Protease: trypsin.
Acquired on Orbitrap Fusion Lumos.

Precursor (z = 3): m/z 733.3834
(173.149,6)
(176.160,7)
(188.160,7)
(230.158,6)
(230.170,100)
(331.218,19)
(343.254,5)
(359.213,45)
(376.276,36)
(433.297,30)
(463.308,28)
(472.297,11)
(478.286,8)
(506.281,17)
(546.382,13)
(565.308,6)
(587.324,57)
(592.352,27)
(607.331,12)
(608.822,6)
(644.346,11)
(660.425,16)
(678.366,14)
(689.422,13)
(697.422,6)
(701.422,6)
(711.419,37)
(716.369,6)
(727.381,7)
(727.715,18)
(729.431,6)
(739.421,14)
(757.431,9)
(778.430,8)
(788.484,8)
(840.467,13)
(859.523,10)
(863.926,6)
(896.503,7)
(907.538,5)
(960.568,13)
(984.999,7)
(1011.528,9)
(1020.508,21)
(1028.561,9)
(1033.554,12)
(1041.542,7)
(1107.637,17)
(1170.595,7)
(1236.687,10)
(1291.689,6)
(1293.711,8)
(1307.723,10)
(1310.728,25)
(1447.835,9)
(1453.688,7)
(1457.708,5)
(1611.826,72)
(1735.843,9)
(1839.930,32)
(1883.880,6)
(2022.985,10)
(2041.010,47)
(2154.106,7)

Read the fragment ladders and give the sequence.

Since the precursor at m/z 733.3834 has charge 3+, its neutral mass is 2197.128 Da.

Starting from water plus a proton (19.018), the y series reads from the C-terminus:
y1 376.276: +357.258 = K(+229.16)
y2 463.308: +87.032 = S
y3 592.352: +129.044 = E
y4 739.421: +147.069 = F
y5 840.467: +101.046 = T
y7 1041.542: +201.075 = a gap that could be N + S
y8 1170.595: +129.053 = E
y(n) 1611.826: +441.231 = an unassigned stretch
y(n) 1839.930: +228.104 = a gap that could be D + L/I, or E + V, or M + P, or N + N
Gap from the last y ion to MH+: 358.21 = E with the terminal +229.16

From the N-terminus, the b series, with one proton (1.007) as its origin:
b1 359.213: +358.206 = E with the terminal +229.16
b2 472.297: +113.084 = L/I
b3 587.324: +115.027 = tentatively D
b4 644.346: +57.022 = G
b5 757.431: +113.085 = L/I
b7 1028.561: +271.130 = a gap that could be D + R
b(n) 1735.843: +707.282 = an unassigned stretch
Step from the final b ion to the whole peptide (MH+ - H2O): 444.28 = a gap that could be K(+229.16) + S

That gives (tmt)-EL[115.027]GL[271.130]E[201.075]TFESK(tmt); these steps do not settle the rest. Each L may be isoleucine.

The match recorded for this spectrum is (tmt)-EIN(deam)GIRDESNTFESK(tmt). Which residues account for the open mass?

N(deam) weighs 115.027, for the gap of 115.027.
RD weighs 271.128, for the gap of 271.130.
SN weighs 201.075, for the gap of 201.075.
The peptide's calculated mass is 2197.127 Da.

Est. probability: 99%
Fragment assignments: 230.170 tag ion, 1611.826 y12, 587.324 b3, 359.213 b1, 376.276 y1, 1839.930 y14, 463.308 y2, 592.352 y3, 331.218 a1, 727.715 p-NH3+++, 739.421 y4, 840.467 y5, 644.346 b4, 472.297 b2, 1735.843 b13, 1011.528 b7-NH3, 757.431 b5, 1028.561 b7, 727.381 p-H2O+++, 896.503 b6-NH3, 1041.542 y7, 1170.595 y8, 729.431 a5, 863.926 y13++